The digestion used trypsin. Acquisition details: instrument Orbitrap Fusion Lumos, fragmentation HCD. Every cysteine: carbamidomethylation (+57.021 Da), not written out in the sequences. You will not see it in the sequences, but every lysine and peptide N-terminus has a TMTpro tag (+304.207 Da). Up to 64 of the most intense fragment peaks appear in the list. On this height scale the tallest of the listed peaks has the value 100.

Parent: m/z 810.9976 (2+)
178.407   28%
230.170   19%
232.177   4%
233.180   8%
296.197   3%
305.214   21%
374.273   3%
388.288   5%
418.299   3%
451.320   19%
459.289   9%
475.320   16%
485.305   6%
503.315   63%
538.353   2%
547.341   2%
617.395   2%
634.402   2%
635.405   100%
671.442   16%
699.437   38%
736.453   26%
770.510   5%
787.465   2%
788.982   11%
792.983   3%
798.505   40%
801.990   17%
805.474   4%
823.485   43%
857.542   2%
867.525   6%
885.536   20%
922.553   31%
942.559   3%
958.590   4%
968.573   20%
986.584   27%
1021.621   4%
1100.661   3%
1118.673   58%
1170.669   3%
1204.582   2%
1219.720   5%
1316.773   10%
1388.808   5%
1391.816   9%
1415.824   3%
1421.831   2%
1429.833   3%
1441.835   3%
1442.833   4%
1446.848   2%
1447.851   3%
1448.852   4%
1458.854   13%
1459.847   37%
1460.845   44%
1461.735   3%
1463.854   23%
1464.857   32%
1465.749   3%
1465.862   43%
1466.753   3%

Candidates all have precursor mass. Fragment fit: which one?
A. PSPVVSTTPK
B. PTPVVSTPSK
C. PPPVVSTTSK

(B)
Matched ions (b and y): 3 for A, 15 for B and 4 for C.

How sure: confident
Fragment annotation: internal-PVV = 296.197 | cleaved tag = 305.214 | a1 = 374.273 | y1 = 451.320 | a2 = 475.320 | b2-H2O = 485.305 | b2 = 503.315 | y2 = 538.353 | y3-H2O = 617.395 | y3 = 635.405 | a4 = 671.442 | b4 = 699.437 | y4 = 736.453 | a5 = 770.510 | b5 = 798.505 | precursor-H2O^2 = 801.990 | y5-H2O = 805.474 | y5 = 823.485 | a6 = 857.542 | b6-H2O = 867.525 | b6 = 885.536 | y6 = 922.553 | a7 = 958.590 | b7-H2O = 968.573 | b7 = 986.584 | y7 = 1021.621 | y8-H2O = 1100.661 | y8 = 1118.673 | b9 = 1170.669 | y9 = 1219.720